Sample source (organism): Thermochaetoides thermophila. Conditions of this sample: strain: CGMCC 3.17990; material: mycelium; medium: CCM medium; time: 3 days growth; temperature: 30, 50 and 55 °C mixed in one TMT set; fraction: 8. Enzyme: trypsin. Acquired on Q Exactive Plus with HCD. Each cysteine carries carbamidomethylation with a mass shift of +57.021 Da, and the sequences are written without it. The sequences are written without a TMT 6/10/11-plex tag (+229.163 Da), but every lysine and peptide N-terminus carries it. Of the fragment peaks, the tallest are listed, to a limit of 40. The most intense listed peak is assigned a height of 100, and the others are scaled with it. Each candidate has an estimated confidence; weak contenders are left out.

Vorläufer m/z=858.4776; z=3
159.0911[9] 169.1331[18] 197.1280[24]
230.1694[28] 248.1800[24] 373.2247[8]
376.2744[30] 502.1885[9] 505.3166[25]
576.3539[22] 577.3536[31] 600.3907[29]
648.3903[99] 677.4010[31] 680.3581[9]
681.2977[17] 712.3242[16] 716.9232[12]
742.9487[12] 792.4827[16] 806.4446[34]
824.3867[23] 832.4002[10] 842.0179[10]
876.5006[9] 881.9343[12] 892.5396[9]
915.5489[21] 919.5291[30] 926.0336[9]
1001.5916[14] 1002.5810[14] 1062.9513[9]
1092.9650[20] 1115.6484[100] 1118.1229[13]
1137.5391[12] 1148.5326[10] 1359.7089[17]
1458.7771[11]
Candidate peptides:
- YIAAPLGSQNDVPVIETAEK, probability 0.99
Modifications: only the fixed ones | Elemental formula: C110[13C]8H191N25[15N]2O36 | Bonds covered: 12 of 19 | Neutral mass: 2572.411 Da | Residues whose order the peaks leave open: Y1-A3, P5-G7, Q9-D11, P13-V14
Assigned peaks: 1115.6484 [y8]; 648.3903 [b4]; 806.4446 [y5]; 577.3536 [b3]; 677.4010 [y4]; 919.5291 [y6]; 376.2744 [y1]; 230.1694 [tag ion]; 505.3166 [y2]; 197.1280 [internal-VP]; 576.3539 [y3]; 915.5489 [b7]; 169.1331 [internal-VP-CO]; 1359.7089 [b11]; 1002.5810 [b8]; 1458.7771 [b12]